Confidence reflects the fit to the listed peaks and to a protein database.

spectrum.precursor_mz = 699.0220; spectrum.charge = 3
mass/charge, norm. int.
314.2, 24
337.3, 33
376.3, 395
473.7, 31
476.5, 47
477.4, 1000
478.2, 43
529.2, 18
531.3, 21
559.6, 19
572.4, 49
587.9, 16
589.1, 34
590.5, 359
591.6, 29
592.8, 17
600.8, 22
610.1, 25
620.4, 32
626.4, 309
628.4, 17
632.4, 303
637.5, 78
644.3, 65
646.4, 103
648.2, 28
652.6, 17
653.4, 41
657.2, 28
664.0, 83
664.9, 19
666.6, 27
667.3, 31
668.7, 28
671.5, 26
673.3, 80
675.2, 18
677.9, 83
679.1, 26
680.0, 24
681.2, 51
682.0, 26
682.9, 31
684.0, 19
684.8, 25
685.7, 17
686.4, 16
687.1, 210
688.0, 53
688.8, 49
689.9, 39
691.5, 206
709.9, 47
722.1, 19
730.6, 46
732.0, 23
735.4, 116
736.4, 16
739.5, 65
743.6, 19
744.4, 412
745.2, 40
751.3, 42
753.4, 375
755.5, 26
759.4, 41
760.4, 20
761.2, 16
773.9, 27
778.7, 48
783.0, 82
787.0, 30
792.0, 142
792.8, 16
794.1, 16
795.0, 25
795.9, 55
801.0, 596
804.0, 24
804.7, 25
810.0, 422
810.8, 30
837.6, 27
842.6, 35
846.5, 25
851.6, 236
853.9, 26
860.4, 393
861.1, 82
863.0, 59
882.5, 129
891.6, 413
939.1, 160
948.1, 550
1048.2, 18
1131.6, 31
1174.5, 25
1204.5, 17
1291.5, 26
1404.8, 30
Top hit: TVIGC(+57.02)SGFHGDC(+57.02)LTLTK(+229.16)
Confidence in the match: 99%
Modified residues: carbamidomethylation on C5, carbamidomethylation on C12 and a TMT 6/10/11-plex tag on K17 | Calculated mass: 2094.0441 Da | Share of listed intensity explained: 69% | Bonds covered: 11 of 16 | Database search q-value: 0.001 | Species: Homo sapiens | Neutral mass: 2094.044 Da | Residues the ladder does not order: T1-V2, G7-D11
Annotation: b3 (314.2), y1 (376.3), y2 (477.4), y2 iso1 (478.2), b5 (531.3), y3-H2O (572.4), y3 (590.5), y3 iso1 (591.6), y15^3 (632.4), b12^2 (646.4), y4-H2O (673.3), y4 (691.5), y11^2 (739.5), b14-H2O^2 (744.4), b14^2 (753.4), y12^2 (783.0), b15-H2O^2 (801.0), y5 (804.7), b15^2 (810.0), b16-H2O^2 (851.6), b16^2 (860.4), y13^2 (863.0), y14-H2O^2 (882.5), y14^2 (891.6), y15-H2O^2 (939.1), y15^2 (948.1), b11 (1131.6), b12 (1291.5), b13 (1404.8)

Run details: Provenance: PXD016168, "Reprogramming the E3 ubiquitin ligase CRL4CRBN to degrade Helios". The biological source of the sample is Homo sapiens. The proteins underwent trypsin digestion. MS2 spectra: CID, acquired on Orbitrap Fusion Lumos. Fragment tolerance: 0.5 m/z.